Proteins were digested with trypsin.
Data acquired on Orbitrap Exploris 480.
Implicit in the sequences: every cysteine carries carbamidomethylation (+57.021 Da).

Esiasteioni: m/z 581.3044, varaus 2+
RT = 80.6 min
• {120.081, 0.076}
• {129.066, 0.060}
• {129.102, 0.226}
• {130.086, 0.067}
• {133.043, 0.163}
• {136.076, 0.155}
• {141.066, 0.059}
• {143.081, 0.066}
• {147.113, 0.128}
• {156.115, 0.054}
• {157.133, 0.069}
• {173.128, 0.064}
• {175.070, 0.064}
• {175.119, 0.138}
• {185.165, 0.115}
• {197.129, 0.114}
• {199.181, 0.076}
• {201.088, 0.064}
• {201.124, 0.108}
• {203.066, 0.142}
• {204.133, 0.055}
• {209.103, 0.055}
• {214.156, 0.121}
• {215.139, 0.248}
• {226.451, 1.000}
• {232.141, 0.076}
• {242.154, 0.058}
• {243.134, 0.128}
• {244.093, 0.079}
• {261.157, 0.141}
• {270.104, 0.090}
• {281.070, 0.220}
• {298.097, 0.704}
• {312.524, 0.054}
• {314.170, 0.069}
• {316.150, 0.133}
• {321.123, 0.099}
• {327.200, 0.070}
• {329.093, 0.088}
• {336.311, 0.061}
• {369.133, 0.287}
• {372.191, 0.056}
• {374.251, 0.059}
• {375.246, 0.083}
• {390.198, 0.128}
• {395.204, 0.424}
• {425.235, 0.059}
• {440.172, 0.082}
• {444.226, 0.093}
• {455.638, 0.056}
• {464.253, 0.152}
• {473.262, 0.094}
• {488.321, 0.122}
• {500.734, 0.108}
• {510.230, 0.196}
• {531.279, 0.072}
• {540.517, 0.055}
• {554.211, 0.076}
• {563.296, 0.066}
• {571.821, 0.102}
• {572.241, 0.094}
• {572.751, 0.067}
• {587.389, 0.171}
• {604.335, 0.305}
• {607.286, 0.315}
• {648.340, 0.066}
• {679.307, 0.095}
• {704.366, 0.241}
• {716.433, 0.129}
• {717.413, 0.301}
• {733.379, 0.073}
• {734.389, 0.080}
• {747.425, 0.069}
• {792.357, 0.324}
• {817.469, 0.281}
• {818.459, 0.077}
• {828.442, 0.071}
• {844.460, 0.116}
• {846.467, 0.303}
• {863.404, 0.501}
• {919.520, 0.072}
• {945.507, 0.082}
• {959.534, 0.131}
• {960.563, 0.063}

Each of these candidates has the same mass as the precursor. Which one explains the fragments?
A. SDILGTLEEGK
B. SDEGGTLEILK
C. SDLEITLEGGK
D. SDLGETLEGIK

It's C: SDLEITLEGGK. Matching the b and y ions to the spectrum gives 7 for A, 3 for B, 10 for C and 5 for D.

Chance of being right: 0.99
Ion assignments:
- 147.113: y1
- 204.133: y2
- 261.157: y3
- 390.198: y4
- 604.335: y6
- 717.413: y7
- 846.467: y8
- 959.534: y9
- 203.066: b2
- 316.150: b3
- 129.102: y1-H2O
- 130.086: y1-NH3
- 372.191: y4-H2O
- 828.442: y8-H2O
- 175.070: a2